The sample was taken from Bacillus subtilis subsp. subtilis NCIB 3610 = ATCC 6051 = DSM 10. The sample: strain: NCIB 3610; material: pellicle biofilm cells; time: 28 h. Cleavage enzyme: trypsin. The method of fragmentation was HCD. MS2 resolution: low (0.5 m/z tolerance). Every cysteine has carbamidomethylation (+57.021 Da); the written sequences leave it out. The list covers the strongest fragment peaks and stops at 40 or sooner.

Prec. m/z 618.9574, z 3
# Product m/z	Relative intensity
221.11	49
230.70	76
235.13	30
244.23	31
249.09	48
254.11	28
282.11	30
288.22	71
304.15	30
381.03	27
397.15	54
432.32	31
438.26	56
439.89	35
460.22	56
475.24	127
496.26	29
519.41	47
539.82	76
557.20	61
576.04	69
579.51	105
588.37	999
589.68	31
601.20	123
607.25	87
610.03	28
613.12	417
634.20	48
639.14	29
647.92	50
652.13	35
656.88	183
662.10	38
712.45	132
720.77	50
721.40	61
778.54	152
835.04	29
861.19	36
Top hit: EGLDQHPSISSEDRER
Estimated confidence: secure, 99%
Modified residues: none
Error: -0.0 ppm
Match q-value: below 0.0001
From protein: ATP-dependent protease PrkA (prkA, P39134)
Order taken from the database: E1-G2, D4-Q5, I9-D13, E15-R16
What each peak is: 304.15 y2, 460.22 y3, 496.26 y8^2, 539.82 y9^2, 588.37 y10^2, 656.88 y11^2, 778.54 y13^2, 835.04 y14^2, 579.51 y10-H2O^2, 282.11 b3-H2O, 397.15 b4-H2O, 475.24 y12-H2O^3 or y12-NH3^3, 613.12 prec-H2O^3